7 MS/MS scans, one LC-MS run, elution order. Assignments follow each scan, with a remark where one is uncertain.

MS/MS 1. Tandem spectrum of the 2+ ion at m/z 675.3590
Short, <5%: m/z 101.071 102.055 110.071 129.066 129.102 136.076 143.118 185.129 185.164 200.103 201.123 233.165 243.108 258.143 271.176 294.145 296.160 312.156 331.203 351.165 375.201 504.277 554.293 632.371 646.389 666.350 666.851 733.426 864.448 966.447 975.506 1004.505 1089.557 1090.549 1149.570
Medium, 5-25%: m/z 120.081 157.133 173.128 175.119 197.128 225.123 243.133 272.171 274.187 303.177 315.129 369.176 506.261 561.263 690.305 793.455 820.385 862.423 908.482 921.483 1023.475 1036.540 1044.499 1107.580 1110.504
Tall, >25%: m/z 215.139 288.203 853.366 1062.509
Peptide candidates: {"AINQGMTTSLGVR with an M+2 precursor": "80%", "AIN[+0.9840]QGMTTSLGVR with an M+1 precursor": "5%", "something else": "15%"}
Matched peaks (top candidate):
175.12 y1
274.19 y2
331.20 y3
632.37 y6
733.43 y7
864.45 y8
921.48 y9
185.13 b2
157.13 a2
271.18 a3
101.07 Imm-Q

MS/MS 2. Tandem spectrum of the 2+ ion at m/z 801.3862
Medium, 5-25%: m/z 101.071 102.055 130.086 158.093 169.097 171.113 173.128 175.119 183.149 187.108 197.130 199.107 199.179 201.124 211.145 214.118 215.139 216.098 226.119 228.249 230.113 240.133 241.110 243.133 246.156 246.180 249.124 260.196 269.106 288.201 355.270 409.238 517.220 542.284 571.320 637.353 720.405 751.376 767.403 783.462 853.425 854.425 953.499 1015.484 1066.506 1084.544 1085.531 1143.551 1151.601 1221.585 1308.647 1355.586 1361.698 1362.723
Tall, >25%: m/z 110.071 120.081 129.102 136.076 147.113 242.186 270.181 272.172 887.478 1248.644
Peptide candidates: {"TFMHMVSNTLYTR with an M+1 precursor": "99%"}
Matched peaks:
175.12 y1
767.40 y6
854.43 y7
953.50 y8
1084.54 y9
1221.59 y10
249.12 b2
517.22 b4
158.09 y1-NH3
110.07 Imm-H
120.08 Imm-F
136.08 Imm-Y

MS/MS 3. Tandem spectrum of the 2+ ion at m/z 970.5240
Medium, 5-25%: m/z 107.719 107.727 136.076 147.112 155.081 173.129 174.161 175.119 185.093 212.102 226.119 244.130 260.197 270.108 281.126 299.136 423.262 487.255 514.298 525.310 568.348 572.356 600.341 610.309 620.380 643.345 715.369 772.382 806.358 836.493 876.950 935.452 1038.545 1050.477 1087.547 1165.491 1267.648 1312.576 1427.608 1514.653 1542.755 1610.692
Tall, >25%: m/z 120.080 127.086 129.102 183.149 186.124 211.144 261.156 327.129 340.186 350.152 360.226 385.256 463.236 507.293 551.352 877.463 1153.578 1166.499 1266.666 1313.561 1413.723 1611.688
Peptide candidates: {"GKPLEFLDSDAVDKYIK with an M+2 precursor": "99%"}
Matched peaks:
147.11 y1
260.20 y2
423.26 y3
551.35 y4
836.49 y7
1038.55 y9
1153.58 y10
1266.67 y11
1413.72 y12
1542.76 y13
876.95 y15^2
186.12 b2
525.31 b5
129.10 y1-H2O
507.29 b5-H2O
340.19 internal-PLE
487.26 internal-PLEF
600.34 internal-PLEFL
715.37 internal-PLEFLD
120.08 Imm-F
136.08 Imm-Y

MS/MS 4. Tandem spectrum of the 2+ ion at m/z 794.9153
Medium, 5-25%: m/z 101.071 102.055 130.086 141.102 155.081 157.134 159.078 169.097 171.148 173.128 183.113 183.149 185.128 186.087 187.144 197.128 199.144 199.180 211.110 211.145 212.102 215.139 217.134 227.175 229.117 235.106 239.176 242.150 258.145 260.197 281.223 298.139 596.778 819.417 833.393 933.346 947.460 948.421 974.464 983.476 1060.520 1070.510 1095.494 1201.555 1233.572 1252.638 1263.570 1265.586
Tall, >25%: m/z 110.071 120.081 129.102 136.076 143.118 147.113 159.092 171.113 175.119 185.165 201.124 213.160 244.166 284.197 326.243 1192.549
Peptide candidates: {"VLLAPFDNEQSDLK": "99%"}
Matched peaks:
147.11 y1
260.20 y2
833.39 y7
948.42 y8
1095.49 y9
1192.55 y10
596.78 y10^2
213.16 b2
326.24 b3
129.10 y1-H2O
130.09 y1-NH3
185.17 a2
101.07 Imm-Q
102.06 Imm-E
120.08 Imm-F

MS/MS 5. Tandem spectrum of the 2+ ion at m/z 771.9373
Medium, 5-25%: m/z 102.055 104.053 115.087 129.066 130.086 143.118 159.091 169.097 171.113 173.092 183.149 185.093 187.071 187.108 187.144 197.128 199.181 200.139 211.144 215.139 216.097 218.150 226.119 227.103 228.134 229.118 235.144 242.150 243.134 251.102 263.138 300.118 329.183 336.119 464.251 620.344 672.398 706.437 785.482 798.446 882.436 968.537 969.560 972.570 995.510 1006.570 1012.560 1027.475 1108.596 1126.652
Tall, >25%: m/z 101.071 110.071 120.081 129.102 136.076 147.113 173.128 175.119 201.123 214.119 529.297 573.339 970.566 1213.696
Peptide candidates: {"SLQSGVGQIVGEVLR with an M+1 precursor": "99%"}
Matched peaks:
175.12 y1
573.34 y5
672.40 y6
785.48 y7
970.57 y9
1126.65 y11
1213.70 y12
201.12 b2
329.18 b3
173.13 a2
214.12 internal-GVG
101.07 Imm-Q
102.06 Imm-E

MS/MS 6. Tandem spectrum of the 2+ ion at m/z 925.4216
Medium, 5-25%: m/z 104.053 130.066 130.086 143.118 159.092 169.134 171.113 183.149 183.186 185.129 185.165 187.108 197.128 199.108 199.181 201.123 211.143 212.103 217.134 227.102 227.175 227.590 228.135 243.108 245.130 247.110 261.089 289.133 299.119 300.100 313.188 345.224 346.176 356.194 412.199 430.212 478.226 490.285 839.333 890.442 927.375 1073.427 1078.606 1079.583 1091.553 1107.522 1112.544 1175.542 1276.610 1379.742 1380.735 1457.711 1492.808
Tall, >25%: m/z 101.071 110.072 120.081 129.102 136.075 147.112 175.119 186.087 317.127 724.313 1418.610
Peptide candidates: {"QGMLPFTFSDPSDYDK with an M+2 precursor": "90%"}
Matched peaks:
147.11 y1
724.31 y6
839.33 y7
1073.43 y9
1418.61 y12
186.09 b2
317.13 b3
430.21 b4
129.10 y1-H2O
130.09 y1-NH3
299.12 b3-H2O
300.10 b3-NH3
412.20 b4-H2O
101.07 a1
289.13 a3
183.15 internal-LP-CO
211.14 internal-LP
217.13 internal-ML-CO
245.13 internal-ML
346.18 internal-PFT
104.05 Imm-M
120.08 Imm-F
136.08 Imm-Y

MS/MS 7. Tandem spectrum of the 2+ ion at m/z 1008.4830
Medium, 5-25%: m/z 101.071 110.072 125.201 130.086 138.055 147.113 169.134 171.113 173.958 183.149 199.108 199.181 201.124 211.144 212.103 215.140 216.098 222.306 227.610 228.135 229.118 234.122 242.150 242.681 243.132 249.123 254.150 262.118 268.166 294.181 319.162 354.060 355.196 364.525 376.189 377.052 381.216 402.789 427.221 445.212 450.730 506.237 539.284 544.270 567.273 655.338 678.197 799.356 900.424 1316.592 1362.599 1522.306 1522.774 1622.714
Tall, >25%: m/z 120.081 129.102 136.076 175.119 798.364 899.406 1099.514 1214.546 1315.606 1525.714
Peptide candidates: {"LDFNPLTDSLTGSDGTSFK with an M+1 precursor": "60%", "LDFN[+0.9840]PLTDSLTGSDGTSFK": "40%"}
Matched peaks (top candidate):
147.11 y1
294.18 y2
381.22 y3
539.28 y5
798.36 y8
899.41 y9
1099.51 y11
1214.55 y12
1315.61 y13
1525.71 y15
229.12 b2
376.19 b3
129.10 y1-H2O
130.09 y1-NH3
201.12 a2
183.15 internal-PL-CO
211.14 internal-PL
212.10 internal-NP
215.14 internal-LT
234.12 internal-FN-CO
262.12 internal-FN
427.22 internal-PLTD
120.08 Imm-F

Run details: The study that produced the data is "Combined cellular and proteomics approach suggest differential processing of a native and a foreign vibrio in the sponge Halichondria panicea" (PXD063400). The material is from Halichondria panicea. The study compares how cells of the sponge Halichondria panicea respond to a native Vibrio isolate (Hal 281, from the sponge) and a foreign Vibrio isolate (NJ 1, from Nematostella vectensis). Whole sponges were incubated with either isolate or without added bacteria (seawater control) for 30 or 60 min, with 4 individuals per group. Dissociated sponge cell fractions were then analysed by label-free proteomics. Sample conditions: material: dissociated sponge cells. The protease used was trypsin. Peptides were fragmented with HCD and the spectra were recorded on Q Exactive Plus.